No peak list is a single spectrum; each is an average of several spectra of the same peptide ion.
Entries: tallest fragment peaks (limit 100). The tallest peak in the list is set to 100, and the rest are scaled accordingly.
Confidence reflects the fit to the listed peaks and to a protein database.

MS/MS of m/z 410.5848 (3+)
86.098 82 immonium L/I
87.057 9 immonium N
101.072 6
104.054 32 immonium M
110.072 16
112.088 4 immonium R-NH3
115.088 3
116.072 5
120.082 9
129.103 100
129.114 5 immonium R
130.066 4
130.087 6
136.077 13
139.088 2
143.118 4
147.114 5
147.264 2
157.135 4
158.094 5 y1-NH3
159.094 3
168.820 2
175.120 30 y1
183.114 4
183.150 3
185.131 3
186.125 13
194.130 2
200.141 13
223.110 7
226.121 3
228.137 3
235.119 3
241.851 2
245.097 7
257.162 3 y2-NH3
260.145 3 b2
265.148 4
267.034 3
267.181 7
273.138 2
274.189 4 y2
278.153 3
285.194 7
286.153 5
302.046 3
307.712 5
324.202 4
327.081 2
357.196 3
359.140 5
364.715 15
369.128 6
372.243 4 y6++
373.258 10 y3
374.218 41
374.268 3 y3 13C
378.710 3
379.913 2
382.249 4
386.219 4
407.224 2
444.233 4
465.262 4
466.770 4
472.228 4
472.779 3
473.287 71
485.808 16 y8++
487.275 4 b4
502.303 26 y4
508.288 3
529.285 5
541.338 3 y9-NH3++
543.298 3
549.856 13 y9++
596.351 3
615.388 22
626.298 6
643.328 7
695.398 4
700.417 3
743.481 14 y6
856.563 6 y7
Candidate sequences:
- MKNLKIEVVR [near certain]
Chemical formula: C54H100N16O14S
Calculated mass: 1228.7326 Da
Backbone bonds with an ion: 8 of 9
Protein match: Fumarate reductase iron-sulfur subunit (frdB, P0AC47)
Protein's organism: Escherichia coli

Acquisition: Biological source: Escherichia coli. Ion dissociation was performed by HCD.